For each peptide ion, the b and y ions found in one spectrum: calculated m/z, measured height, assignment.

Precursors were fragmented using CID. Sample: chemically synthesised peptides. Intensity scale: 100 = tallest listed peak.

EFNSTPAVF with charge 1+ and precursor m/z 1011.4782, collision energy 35
391.161 (I=2) b3
433.245 (I=100) y4
478.193 (I=2) b4
534.292 (I=7) y5
579.241 (I=9) b5
621.324 (I=2) y6
676.294 (I=2) b6
735.367 (I=6) y7
747.331 (I=11) b7
846.399 (I=70) b8
882.436 (I=4) y8

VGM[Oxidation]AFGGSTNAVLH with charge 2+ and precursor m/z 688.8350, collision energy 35
269.161 (I=4) y2
304.133 (I=7) b3
368.229 (I=5) y3
371.198 (I=1) y7^2
375.170 (I=10) b4
428.220 (I=1) y9^2
439.266 (I=4) y4
501.754 (I=1) y10^2
522.238 (I=32) b5
537.272 (I=1) y11^2
553.309 (I=6) y5
579.260 (I=10) b6
610.790 (I=15) y12^2
636.281 (I=4) b7
639.301 (I=10) y13^2
654.357 (I=11) y6
723.313 (I=3) b8
741.389 (I=12) y7
798.410 (I=27) y8
824.361 (I=1) b9
855.432 (I=100) y9
938.404 (I=2) b10
1002.500 (I=43) y10
1009.441 (I=5) b11
1073.537 (I=21) y11
1108.509 (I=5) b12
1220.573 (I=1) y12
1221.593 (I=5) b13
1277.594 (I=1) y13

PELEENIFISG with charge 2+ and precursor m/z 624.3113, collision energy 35
227.103 (I=1) b2
276.155 (I=6) y3
340.187 (I=1) b3
423.224 (I=66) y4
469.229 (I=4) b4
536.308 (I=8) y5
598.272 (I=8) b5
650.351 (I=5) y6
712.315 (I=8) b6
779.393 (I=3) y7
825.399 (I=100) b7
908.436 (I=3) y8
972.467 (I=24) b8
1021.520 (I=2) y9
1085.551 (I=55) b9
1150.563 (I=1) y10
1172.583 (I=1) b10

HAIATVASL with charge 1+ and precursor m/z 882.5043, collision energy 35
290.171 (I=1) y3
322.187 (I=6) b3
389.239 (I=2) y4
393.224 (I=15) b4
490.287 (I=1) y5
494.272 (I=14) b5
561.324 (I=3) y6
593.341 (I=77) b6
664.378 (I=100) b7
674.408 (I=9) y7
745.445 (I=2) y8
751.410 (I=76) b8